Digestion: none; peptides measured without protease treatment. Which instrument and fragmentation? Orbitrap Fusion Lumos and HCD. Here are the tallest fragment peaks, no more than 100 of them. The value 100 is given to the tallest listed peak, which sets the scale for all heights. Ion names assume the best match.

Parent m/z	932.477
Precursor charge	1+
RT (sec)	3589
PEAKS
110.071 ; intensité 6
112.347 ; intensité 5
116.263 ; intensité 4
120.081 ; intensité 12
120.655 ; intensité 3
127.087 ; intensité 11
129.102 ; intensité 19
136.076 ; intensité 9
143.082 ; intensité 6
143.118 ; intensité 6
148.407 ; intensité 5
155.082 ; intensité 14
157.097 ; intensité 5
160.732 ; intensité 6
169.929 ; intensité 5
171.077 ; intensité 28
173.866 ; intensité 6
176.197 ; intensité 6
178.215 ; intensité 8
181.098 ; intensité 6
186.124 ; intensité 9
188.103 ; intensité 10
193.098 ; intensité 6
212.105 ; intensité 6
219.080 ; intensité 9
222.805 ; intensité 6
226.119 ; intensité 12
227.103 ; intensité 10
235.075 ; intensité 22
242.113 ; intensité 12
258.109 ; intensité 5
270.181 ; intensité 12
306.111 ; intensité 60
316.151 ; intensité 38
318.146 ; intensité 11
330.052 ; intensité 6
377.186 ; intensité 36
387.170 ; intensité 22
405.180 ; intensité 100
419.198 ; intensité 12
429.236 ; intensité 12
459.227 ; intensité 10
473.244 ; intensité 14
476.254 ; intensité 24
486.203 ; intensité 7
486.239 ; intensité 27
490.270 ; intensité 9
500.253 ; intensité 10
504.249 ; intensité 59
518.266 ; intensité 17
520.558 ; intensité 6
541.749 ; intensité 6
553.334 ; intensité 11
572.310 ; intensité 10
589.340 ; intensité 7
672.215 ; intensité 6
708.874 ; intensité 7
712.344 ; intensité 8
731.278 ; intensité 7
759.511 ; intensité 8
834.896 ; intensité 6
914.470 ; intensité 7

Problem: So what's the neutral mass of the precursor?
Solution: It comes to 931.470 Da, via (m/z − 1.00728) × 1.

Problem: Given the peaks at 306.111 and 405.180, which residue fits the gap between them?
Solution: For a gap of 99.069, the match is valine (V), with residue mass 99.068.

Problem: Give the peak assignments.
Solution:
316.151,y3
429.236,y4
235.075,b2
306.111,b3
405.180,b4
504.249,b5
171.077,b2-64
242.113,b3-64
387.170,b4-18
486.239,b5-18
553.334,b6-64
377.186,a4
476.254,a5
914.470,parent-18
219.080,int. M(ox)A
227.103,int. PE
270.181,int. AVV
318.146,int. M(ox)AV

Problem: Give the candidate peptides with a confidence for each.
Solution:
- SM(ox)AVVIPEA, almost certain, 99%

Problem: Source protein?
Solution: SEC14-like protein 1 (SEC14L1, Q92503), residues 203 to 211.

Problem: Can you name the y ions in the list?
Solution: y3 and y4.

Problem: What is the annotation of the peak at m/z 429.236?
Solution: The peak at m/z 429.236 is y4: the last 4 residues (IPEA), charge 1+.

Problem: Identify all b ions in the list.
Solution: b2, b3, b4 and b5.